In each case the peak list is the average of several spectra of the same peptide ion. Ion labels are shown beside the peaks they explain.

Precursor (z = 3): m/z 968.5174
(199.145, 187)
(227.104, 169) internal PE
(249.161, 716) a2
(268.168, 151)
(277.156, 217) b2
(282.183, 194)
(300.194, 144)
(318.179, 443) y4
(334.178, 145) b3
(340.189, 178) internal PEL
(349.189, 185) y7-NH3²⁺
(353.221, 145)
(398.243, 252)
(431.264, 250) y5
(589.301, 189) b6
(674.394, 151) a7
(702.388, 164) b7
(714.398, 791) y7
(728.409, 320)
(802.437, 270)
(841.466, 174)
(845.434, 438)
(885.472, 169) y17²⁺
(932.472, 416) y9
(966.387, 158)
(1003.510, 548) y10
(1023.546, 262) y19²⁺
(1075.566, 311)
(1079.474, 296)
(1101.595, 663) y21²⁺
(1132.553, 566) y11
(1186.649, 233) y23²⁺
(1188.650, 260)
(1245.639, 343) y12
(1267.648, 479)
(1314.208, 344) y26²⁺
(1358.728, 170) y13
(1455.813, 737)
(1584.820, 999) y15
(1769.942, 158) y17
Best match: LYGPTGIGVLYGKPELLEAMSPWLGGGK (confident, 98%)
Calculated mass: 2902.5303 Da | Backbone bonds with an ion: 16 of 27 | Residues the ladder does not order: L1-Y2, P4-T5, G8-V9, L10-Y11, G12-K13, P14-E15, M20-S21, P22-W23, G25-K28

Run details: Organism of origin: Escherichia coli. Precursor fragmentation: HCD.